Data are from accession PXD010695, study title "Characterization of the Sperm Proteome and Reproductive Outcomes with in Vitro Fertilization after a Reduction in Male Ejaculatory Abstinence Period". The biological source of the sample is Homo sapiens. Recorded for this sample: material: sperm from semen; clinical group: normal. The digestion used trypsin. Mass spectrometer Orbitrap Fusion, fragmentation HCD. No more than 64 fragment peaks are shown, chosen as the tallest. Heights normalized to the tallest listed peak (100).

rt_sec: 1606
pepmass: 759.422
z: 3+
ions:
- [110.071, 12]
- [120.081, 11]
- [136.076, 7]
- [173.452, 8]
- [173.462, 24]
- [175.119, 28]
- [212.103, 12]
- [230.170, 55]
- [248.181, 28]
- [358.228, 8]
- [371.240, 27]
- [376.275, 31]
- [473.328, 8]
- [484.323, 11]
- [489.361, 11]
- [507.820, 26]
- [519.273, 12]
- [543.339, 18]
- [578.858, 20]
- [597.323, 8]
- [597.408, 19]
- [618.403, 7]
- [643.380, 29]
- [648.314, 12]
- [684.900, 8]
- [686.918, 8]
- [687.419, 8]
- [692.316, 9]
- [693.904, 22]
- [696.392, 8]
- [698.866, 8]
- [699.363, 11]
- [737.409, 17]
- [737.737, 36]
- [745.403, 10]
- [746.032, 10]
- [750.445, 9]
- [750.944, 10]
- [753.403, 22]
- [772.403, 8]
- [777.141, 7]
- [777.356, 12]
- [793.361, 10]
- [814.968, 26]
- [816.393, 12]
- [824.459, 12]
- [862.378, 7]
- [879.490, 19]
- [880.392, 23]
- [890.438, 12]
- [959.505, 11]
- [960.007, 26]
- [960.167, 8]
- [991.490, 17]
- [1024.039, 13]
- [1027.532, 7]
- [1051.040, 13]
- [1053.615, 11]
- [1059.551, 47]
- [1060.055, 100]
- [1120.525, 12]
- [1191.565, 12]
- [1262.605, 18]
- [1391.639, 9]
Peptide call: (+229.16)-QGK(+229.16)LEAAETLEEC(+57.02)ALR
Est. probability: 90%
Competing matches: nothing close
Intensity explained: 40%
Bonds covered: 12 of 15
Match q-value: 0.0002
From protein: Kinesin light chain 4 (KLC4, Q9NSK0)
Protein positions: 477-492
Species: Homo sapiens
Explained peaks: 175.119 = y1, 230.170 = intact tag, 358.228 = b1, 507.820 = b5^2, 519.273 = y4, 543.339 = b6^2, 578.858 = b7^2, 643.380 = b8^2, 648.314 = y5, 684.900 = b9-18^2, 693.904 = b9^2, 750.445 = b10^2, 750.944 = b10^2+i, 777.356 = y6, 814.968 = b11^2, 879.490 = b12^2, 890.438 = y7, 959.505 = b13^2, 960.007 = y15^2, 991.490 = y8, 1120.525 = y9, 1191.565 = y10, 1262.605 = y11, 1391.639 = y12